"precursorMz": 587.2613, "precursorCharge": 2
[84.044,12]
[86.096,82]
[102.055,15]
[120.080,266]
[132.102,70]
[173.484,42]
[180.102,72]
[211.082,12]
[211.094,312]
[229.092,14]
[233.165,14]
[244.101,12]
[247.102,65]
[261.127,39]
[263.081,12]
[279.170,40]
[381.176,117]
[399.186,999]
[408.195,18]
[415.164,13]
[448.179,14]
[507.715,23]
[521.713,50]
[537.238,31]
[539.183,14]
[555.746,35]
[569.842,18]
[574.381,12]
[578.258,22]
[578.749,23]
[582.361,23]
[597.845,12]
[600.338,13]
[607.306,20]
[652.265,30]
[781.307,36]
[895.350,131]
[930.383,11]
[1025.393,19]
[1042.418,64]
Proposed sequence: LM[+15.9949]FEDENFI, near certain, 99%
Elemental formula: C53H76N10O18S | Matched intensity: 32% | Bonds covered: 7 of 8 | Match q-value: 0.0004 | Neutral mass: 1172.508 Da | Order not fixed by the main ion series: L1-M2
Annotation: 132.102 y1; 279.170 y2; 261.127 b2; 408.195 b3; 537.238 b4; 652.265 b5; 781.307 b6; 895.350 b7; 1042.418 b8; 1025.393 b8-NH3; 578.258 precursor-H2O^2; 578.749 precursor-NH3^2; 539.183 internal-M[+15.9949]FED; 84.044 imm. E-H2O; 86.096 imm. L/I; 102.055 imm. E; 120.080 imm. F

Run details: Source species: Homo sapiens. Recorded for this sample: run type: fraction series; strain: SK-N-MC expressing HLA-A*02:01; material: cells; health: Ewing sarcoma; treatment: interferon gamma; dose: 100 IU/mL; time: 24 h; extract: HLA class I peptides (bb7.2 immunoprecipitation); fraction: 2. These are peptides measured without any protease digest. Measured on Orbitrap Fusion (HCD).